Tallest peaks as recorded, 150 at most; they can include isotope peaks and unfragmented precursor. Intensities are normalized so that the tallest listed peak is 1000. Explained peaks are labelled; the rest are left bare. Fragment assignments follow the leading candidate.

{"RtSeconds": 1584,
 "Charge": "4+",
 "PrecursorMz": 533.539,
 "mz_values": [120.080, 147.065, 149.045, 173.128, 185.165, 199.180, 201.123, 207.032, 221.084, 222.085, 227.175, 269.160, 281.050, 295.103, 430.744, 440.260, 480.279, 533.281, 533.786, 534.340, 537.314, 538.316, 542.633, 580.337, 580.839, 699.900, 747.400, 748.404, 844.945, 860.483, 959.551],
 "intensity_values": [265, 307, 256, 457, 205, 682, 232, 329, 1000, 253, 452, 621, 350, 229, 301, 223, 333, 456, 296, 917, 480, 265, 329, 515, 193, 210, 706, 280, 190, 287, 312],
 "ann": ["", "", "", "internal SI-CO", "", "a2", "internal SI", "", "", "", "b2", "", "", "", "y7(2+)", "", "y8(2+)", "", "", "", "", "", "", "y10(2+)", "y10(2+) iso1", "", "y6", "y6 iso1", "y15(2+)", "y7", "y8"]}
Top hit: LLTDPEGM(+15.99)VSIVLGQHHIR (fairly high)
Bonds covered: 6 of 18
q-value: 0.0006
Observed mass: 2130.127 Da
Residues whose order the peaks leave open: T3-D4, P5-V9, S10-I11, G14-R19

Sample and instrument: Metaproteomic analysis of biological traces recovered from historical garments to identify proteins from humans, microbes and other organisms. Thirteen textile samples were analysed. The proteins were cleaved with trypsin. Instrument used: Orbitrap Astral.